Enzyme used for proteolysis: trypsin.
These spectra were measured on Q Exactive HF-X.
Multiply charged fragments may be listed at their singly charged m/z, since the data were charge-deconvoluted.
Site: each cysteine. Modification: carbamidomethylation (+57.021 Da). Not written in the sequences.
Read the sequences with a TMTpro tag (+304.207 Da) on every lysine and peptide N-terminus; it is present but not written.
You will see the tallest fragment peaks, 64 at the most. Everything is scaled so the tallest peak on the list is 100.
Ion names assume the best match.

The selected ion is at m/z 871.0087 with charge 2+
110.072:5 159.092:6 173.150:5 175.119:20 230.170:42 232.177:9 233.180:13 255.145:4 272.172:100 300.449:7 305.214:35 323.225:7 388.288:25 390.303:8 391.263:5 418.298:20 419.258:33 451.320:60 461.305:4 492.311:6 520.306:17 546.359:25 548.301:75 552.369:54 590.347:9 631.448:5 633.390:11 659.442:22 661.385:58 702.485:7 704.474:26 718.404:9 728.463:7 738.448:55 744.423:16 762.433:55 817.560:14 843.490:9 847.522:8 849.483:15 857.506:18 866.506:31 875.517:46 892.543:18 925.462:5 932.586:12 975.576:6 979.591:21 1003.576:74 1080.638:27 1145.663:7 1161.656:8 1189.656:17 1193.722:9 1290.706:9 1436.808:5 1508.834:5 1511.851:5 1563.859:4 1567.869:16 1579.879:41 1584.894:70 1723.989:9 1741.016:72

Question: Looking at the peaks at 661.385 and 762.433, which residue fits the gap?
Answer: The spacing of 101.048 matches threonine (T), whose residue mass is 101.048.

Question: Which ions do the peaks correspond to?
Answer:
451.320,y1 +K
552.369,y2 +T
738.448,y3 +W
866.506,y4 +Q
979.591,y5 +L
1080.638,y6 +T
1193.722,y7 +I
419.258,b1 +N
548.301,b2 +E
661.385,b3 +I
762.433,b4 +T
875.517,b5 +L
1003.576,b6 +Q
1189.656,b7 +W
1290.706,b8 +T
849.483,y4-NH3
744.423,b4-H2O
857.506,b5-H2O
391.263,a1
520.306,a2
633.390,a3
847.522,a5
975.576,a6
1161.656,a7
1741.016,precursor
159.092,immonium W
305.214,intact tag

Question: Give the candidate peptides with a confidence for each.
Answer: NEITLQWTK
Confidence: 99%